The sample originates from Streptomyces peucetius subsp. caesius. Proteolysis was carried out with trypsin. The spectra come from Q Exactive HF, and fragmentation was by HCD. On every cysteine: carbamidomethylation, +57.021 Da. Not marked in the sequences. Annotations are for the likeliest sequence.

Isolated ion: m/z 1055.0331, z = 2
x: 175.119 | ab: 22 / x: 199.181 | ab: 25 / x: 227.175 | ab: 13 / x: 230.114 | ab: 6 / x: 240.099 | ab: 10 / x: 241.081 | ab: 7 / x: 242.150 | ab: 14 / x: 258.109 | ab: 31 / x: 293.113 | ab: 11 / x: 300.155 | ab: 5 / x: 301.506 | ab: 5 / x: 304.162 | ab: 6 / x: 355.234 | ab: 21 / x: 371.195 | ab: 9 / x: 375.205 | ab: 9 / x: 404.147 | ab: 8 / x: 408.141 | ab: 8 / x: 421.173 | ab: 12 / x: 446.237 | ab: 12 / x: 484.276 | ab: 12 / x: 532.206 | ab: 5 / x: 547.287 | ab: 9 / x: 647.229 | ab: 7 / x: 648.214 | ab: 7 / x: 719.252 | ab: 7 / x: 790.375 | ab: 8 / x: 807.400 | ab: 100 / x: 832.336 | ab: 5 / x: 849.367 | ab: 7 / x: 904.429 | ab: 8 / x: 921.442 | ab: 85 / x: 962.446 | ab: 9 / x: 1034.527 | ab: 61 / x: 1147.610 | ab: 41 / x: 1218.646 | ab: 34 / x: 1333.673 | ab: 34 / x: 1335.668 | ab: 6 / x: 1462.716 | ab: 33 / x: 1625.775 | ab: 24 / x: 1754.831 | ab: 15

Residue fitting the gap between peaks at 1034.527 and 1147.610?
The difference is 113.083, which corresponds to leucine or isoleucine (L/I), residue mass 113.084.

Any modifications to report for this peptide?
No modification to report.

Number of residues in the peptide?
Its length is 18 residues.

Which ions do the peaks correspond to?
175.119 (y1+ +R), 304.162 (y2+ +E), 446.237 (y4+ +AA), 547.287 (y5+ +T), 807.400 (y7+ +PY), 921.442 (y8+ +N), 1034.527 (y9+ +L), 1147.610 (y10+ +L), 1218.646 (y11+ +A), 1333.673 (y12+ +D), 1462.716 (y13+ +E), 1625.775 (y14+ +Y), 1754.831 (y15+ +E), 227.175 (b2+ +LI), 355.234 (b3+ +Q), 484.276 (b4+ +E), 962.446 (b8+), 790.375 (y7-NH3+), 199.181 (a2+), 230.114 (QE-CO internal), 240.099 (QE-H2O internal), 242.150 (IQ internal), 258.109 (QE internal), 293.113 (EY internal), 300.155 (DAL internal), 371.195 (IQE internal), 408.141 (YED internal), 421.173 (QEY internal)

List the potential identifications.
LIQEYEDALLNPYTAAER (prob. 0.99)